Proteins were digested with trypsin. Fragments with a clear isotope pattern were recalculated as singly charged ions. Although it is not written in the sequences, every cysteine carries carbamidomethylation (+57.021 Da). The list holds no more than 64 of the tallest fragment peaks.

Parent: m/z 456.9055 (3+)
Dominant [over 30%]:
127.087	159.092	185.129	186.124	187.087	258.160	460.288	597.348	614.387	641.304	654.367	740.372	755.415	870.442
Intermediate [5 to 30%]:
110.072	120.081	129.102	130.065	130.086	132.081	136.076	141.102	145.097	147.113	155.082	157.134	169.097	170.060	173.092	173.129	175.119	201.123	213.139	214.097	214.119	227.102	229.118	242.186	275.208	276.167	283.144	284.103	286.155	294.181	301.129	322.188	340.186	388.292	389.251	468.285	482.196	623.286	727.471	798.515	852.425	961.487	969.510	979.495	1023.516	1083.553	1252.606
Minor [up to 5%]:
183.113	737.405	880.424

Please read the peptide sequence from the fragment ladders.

The precursor is at m/z 456.9055, its charge is 3+, and its neutral mass is 1367.695 Da.

The y series is read from the C-terminus and starts from water plus a proton (19.018):
y1 175.119: +156.101 = R
y2 276.167: +101.048 = T
y3 389.251: +113.084 = L/I
y4 460.288: +71.037 = A
y5 597.348: +137.060 = H
y6 654.367: +57.019 = G
y7 755.415: +101.048 = T
y8 870.442: +115.027 = D
y9 969.510: +99.068 = V
y10 1083.553: +114.043 = N
Last y ion to whole peptide (MH+): 285.15 = a gap that fits E + R, or V + W (order open)

Together the steps give [285.15]NVDTGHALTR, with each open stretch written as its mass. I and L are not distinguished.

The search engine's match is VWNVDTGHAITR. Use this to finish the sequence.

The gap of 285.15 is VW, calculated 285.148.
The peptide's calculated mass is 1367.695 Da.

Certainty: 0.99
Annotation: y8+ = 870.442 | y7+ = 755.415 | y3-H2O++ = 186.124 | imm(W) = 159.092 | y5+ = 597.348 | y4+ = 460.288 | y6+ = 654.367 | a2+ = 258.160 | internal-AI = 185.129 | y1+ = 175.119 | y9+ = 969.510 | imm(H) = 110.072 | internal-AI-CO = 157.134 | y8-H2O+ = 852.425 | b2+ = 286.155 | y3+ = 389.251 | y11-NH3+ = 1252.606 | internal-NV = 214.119 | y2+ = 276.167 | internal-WN = 301.129 | y10+ = 1083.553 | internal-HAI = 322.188 | y7-H2O+ = 737.405